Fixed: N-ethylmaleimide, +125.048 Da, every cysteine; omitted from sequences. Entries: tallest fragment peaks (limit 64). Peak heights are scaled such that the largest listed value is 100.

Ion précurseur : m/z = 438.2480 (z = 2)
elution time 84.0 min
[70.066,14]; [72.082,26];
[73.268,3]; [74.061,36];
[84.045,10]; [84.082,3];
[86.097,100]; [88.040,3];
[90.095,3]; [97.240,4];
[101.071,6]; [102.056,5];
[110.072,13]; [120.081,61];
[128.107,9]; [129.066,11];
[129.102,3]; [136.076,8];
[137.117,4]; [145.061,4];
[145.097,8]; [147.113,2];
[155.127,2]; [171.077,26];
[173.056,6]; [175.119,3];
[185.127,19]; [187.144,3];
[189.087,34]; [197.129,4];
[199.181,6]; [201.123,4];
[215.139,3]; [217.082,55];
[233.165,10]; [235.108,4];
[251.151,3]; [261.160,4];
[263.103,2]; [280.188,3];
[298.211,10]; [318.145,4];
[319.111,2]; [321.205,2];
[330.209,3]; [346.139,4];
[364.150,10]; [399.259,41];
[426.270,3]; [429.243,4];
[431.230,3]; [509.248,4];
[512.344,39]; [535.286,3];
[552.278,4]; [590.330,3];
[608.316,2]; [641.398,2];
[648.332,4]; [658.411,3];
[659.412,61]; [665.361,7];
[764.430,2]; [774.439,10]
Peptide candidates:
1. TDFLTLR(+10.01), probability 99%
Elemental formula: C33[13C]6H64N6[15N]4O12
Precursor error: +3.0 ppm
Backbone bonds with an ion: 6 of 6
Neutral mass: 874.481 Da
Peak identities:
  185.127 y1
  298.211 y2
  399.259 y3
  512.344 y4
  659.412 y5
  330.209 y5++
  774.439 y6
  217.082 b2
  364.150 b3
  641.398 y5-H2O
  321.205 y5-H2O++
  346.139 b3-H2O
  74.061 a1
  189.087 a2
  429.243 precursor-H2O++
  187.144 internal-LT-CO
  197.129 internal-LT-H2O
  215.139 internal-LT
  233.165 internal-FL-CO
  235.108 internal-DF-CO
  261.160 internal-FL
  263.103 internal-DF
  86.097 immonium L/I
  88.040 immonium D
  120.081 immonium F

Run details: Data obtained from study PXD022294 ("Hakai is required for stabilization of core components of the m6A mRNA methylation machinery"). Species: Drosophila melanogaster. Sample conditions: strain: S2R+; material: cells; silac mix: Hakai knockdown (heavy) vs lacZ control knockdown (light), forward. Peptides were generated by digestion with trypsin. How were the spectra acquired? On Q Exactive Plus, using HCD.